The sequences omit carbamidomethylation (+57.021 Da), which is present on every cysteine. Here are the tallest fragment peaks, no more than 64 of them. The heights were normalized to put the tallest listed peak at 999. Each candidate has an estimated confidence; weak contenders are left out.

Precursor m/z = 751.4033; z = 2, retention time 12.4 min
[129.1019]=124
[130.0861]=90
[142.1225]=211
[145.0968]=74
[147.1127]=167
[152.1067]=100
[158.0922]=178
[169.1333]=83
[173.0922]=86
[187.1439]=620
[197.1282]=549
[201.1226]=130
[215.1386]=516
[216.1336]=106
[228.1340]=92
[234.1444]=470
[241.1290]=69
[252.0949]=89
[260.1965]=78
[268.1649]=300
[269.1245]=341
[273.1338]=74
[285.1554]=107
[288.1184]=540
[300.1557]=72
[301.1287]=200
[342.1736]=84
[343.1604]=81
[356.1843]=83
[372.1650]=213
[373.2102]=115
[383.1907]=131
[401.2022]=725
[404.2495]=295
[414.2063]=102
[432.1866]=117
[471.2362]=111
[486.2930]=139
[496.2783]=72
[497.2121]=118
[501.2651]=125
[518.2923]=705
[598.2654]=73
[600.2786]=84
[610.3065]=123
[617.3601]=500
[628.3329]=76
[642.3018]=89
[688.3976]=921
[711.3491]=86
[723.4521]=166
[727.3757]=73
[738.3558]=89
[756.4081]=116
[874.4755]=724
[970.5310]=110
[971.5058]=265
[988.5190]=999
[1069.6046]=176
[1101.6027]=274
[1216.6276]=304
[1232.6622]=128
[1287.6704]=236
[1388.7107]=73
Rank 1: LTADINWAVNGISK
Estimated confidence: very high
Modified residues: none
Elemental formula: C67H108N18O21
Precursor error: -1.1 ppm
Explained intensity: 77%
Precursor neutral mass: 1500.792 Da
Fragment assignments:
[129.1019]=124 = y1-H2O
[130.0861]=90 = y1-NH3
[142.1225]=211 = ?
[145.0968]=74 = int. TA-CO
[147.1127]=167 = y1
[152.1067]=100 = ?
[158.0922]=178 = ?
[169.1333]=83 = ?
[173.0922]=86 = int. TA
[187.1439]=620 = a2
[197.1282]=549 = b2-H2O
[201.1226]=130 = int. IS
[215.1386]=516 = b2
[216.1336]=106 = y2-H2O
[228.1340]=92 = int. IN
[234.1444]=470 = y2
[241.1290]=69 = ?
[252.0949]=89 = ?
[260.1965]=78 = ?
[268.1649]=300 = b3-H2O
[269.1245]=341 = ?
[273.1338]=74 = int. NW-CO
[285.1554]=107 = int. AVN
[288.1184]=540 = int. TAD
[300.1557]=72 = int. ADI
[301.1287]=200 = int. NW
[342.1736]=84 = int. AVNG
[343.1604]=81 = int. DIN
[356.1843]=83 = ?
[372.1650]=213 = int. NWA
[373.2102]=115 = a4
[383.1907]=131 = b4-H2O
[401.2022]=725 = b4
[404.2495]=295 = y4
[414.2063]=102 = ?
[432.1866]=117 = ?
[471.2362]=111 = int. NWAV
[486.2930]=139 = ?
[496.2783]=72 = b5-H2O
[497.2121]=118 = ?
[501.2651]=125 = y5-NH3
[518.2923]=705 = y5
[598.2654]=73 = ?
[600.2786]=84 = ?
[610.3065]=123 = ?
[617.3601]=500 = y6
[628.3329]=76 = b6
[642.3018]=89 = ?
[688.3976]=921 = y7
[711.3491]=86 = ?
[723.4521]=166 = ?
[727.3757]=73 = ?
[738.3558]=89 = ?
[756.4081]=116 = ?
[874.4755]=724 = y8
[970.5310]=110 = ?
[971.5058]=265 = ?
[988.5190]=999 = y9
[1069.6046]=176 = ?
[1101.6027]=274 = y10
[1216.6276]=304 = y11
[1232.6622]=128 = ?
[1287.6704]=236 = y12
[1388.7107]=73 = y13

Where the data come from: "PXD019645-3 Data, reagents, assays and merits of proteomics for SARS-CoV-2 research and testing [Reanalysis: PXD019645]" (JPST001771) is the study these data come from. Experimental condition: material: cells. The proteins were cleaved with trypsin. Mass spectrometer: Orbitrap Fusion Lumos.